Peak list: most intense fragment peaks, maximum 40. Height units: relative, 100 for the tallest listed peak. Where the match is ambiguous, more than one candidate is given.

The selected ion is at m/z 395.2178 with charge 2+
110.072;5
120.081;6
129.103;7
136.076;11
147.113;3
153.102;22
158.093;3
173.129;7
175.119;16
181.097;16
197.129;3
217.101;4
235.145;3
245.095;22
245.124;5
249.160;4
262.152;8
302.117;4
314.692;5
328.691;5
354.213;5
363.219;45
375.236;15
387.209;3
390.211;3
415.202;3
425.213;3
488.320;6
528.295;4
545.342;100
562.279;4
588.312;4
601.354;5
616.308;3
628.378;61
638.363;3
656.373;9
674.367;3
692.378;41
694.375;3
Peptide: PM[Oxidation]GLLSR - 99%
Calculated monoisotopic mass: 788.4215 Da
Organism: Homo sapiens
Measured neutral mass: 788.421 Da
Ions assigned: 158.09 [y1-NH3], 175.12 [y1], 181.10 [b2-CH4SO], 217.10 [a2], 245.10 [b2], 245.12 [y2-NH3], 262.15 [y2], 302.12 [b3], 363.22 [precursor-CH4SO²⁺], 375.24 [y3], 387.21 [a4], 415.20 [b4], 488.32 [y4], 545.34 [y5], 628.38 [y6-CH4SO], 674.37 [y6-H2O], 692.38 [y6]

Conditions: Species sampled: Homo sapiens. For digestion, trypsin was used. Which fragmentation method? HCD.